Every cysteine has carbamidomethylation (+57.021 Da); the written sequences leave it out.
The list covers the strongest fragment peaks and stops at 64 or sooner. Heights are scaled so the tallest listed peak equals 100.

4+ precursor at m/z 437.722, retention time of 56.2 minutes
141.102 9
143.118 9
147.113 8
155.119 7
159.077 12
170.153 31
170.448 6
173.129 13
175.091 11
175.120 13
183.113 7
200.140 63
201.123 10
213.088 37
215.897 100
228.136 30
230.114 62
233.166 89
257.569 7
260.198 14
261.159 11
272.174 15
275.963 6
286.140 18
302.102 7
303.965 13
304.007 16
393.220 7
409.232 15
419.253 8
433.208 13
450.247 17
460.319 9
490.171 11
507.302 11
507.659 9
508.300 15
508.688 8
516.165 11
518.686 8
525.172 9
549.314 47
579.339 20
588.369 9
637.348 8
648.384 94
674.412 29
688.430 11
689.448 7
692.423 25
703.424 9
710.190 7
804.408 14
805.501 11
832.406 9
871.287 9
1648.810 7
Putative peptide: VTNCMEHALLAVHPR
Certainty: 99%
Close rivals: none found
Theoretical neutral mass: 1746.8658 Da; Bonds covered: 11 of 14; Residues the ladder does not order: N3-C4, M5-E6, H7-A8
Ions assigned: y6 692.423; y5 579.339; y2 272.174; y3 409.232; y4 508.300; a2 173.129; y1 175.120; y7 805.501; y9²⁺ 507.302; b2 201.123; y11²⁺ 637.348; b2-H2O 183.113; y14 1648.810

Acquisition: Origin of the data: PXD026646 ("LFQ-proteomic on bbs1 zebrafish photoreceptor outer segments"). Sample from Danio rerio. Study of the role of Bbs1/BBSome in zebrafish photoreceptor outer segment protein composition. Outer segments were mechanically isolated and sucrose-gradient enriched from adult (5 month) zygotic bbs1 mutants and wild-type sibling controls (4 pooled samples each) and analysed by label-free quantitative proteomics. Experimental condition: material: photoreceptor outer segments (retina); genotype: bbs1 knockout; time: adult, 5 months; extract: sucrose gradient enriched outer segments. Digestion of the proteins employed trypsin. Measured on Q Exactive HF (HCD).